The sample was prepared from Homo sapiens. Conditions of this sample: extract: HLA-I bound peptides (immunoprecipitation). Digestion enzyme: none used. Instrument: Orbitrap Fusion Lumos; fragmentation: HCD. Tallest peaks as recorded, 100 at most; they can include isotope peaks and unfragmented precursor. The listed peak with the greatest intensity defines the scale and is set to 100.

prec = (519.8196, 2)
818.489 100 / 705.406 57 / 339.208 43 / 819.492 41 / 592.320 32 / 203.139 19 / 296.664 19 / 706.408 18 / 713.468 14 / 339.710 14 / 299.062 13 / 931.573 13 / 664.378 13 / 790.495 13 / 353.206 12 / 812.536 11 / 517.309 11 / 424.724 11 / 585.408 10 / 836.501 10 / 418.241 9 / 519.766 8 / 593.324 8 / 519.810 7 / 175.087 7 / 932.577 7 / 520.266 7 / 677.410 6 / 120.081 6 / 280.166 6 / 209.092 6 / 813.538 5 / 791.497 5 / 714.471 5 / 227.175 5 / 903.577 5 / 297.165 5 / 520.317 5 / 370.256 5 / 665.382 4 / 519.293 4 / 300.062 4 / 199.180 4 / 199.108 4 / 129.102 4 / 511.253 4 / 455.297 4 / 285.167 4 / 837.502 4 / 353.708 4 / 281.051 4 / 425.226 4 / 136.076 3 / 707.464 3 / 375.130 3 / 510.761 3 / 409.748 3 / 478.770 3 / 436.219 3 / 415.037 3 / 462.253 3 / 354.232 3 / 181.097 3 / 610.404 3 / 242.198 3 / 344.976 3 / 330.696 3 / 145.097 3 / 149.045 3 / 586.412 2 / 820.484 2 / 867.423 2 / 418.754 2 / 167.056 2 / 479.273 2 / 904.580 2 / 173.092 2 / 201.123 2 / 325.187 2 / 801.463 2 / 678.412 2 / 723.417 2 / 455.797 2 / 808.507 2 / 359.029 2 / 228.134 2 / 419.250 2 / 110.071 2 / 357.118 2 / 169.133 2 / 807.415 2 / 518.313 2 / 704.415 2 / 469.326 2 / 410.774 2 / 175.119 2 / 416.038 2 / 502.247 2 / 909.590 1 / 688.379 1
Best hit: EPVQRILIA 0.99
Mass error: +1.3 ppm; Matched intensity: 59%; Protein match: Ras GTPase-activating protein-binding protein 2 (G3BP2, Q9UN86); Neutral mass: 1037.625 Da
Explained peaks: {"203.139": "y2 +IA", "585.408": "y5 +RIL", "713.468": "y6 +Q", "812.536": "y7 +V", "909.590": "y8 +P", "455.297": "y8 2+", "723.417": "b6", "836.501": "b7 +L", "418.754": "b7 2+", "209.092": "b2-H2O", "436.219": "b4-H2O", "592.320": "b5-H2O", "296.664": "b5-H2O 2+", "705.406": "b6-H2O", "353.206": "b6-H2O 2+", "818.489": "b7-H2O", "409.748": "b7-H2O 2+", "931.573": "b8-H2O", "199.108": "a2", "808.507": "a7", "199.180": "internal IL-CO", "227.175": "internal IL", "228.134": "internal VQ", "285.167": "internal QR", "325.187": "internal PVQ", "297.165": "b5-H2O 2+ isotope", "353.708": "b6-H2O 2+ isotope", "455.797": "y8 2+ isotope", "586.412": "y5 isotope", "593.324": "b5-H2O isotope", "706.408": "b6-H2O isotope", "714.471": "y6 isotope", "813.538": "y7 isotope", "819.492": "b7-H2O isotope", "837.502": "b7 isotope", "932.577": "b8-H2O isotope"}